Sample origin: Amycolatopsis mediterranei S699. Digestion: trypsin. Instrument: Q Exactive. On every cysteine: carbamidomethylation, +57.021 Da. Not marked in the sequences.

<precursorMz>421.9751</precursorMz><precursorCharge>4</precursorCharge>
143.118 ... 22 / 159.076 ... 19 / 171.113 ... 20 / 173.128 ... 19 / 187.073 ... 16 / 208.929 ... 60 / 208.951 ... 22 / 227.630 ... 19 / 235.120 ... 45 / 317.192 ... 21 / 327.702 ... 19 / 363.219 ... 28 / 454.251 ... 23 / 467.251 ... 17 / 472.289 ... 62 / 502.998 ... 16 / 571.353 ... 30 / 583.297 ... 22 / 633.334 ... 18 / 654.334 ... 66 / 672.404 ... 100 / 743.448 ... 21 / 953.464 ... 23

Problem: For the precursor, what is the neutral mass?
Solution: 1683.871 Da = 4 × (m/z − 1.00728).

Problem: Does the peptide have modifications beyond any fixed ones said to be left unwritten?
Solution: The answer is no.

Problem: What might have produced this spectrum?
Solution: {"ADVPHLVDALAEHAAR": "near certain, 99%"}

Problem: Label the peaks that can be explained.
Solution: 159.076 = a2 | 187.073 = b2 | 227.630 = y4^2+ | 317.192 = y3 | 454.251 = y4 | 467.251 = y13^3+ | 583.297 = y5 | 633.334 = b6 | 654.334 = y6 | 953.464 = y9

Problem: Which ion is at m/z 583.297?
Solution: What appears at m/z 583.297 is y5, namely the last 5 residues (EHAAR), charge 1+.